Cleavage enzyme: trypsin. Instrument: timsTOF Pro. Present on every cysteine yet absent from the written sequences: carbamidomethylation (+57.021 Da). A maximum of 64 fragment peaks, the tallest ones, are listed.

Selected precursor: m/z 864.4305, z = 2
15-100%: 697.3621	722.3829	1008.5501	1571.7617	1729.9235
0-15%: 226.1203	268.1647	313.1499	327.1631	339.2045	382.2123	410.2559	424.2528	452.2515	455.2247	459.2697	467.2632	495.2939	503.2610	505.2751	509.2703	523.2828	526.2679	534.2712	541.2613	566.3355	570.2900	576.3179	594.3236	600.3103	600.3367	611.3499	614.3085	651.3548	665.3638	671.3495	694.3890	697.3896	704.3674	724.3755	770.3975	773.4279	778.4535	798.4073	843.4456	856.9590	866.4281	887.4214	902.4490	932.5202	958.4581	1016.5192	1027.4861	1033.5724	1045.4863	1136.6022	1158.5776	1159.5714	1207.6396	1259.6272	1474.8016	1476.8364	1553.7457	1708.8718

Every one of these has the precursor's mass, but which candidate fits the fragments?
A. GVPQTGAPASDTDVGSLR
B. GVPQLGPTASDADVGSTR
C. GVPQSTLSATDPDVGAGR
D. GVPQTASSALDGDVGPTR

GVPQSTLSATDPDVGAGR, candidate C.

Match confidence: very strong
Ions assigned: b4 382.2123; y5 459.2697; b6 570.2900; b7-H2O 665.3638; y7 671.3495; b8 770.3975; y9 887.4214; y10 958.4581; y11-H2O 1027.4861; y11 1045.4863; y12 1158.5776; y12 iso1 1159.5714; y13 1259.6272; b17 1553.7457; y16 1571.7617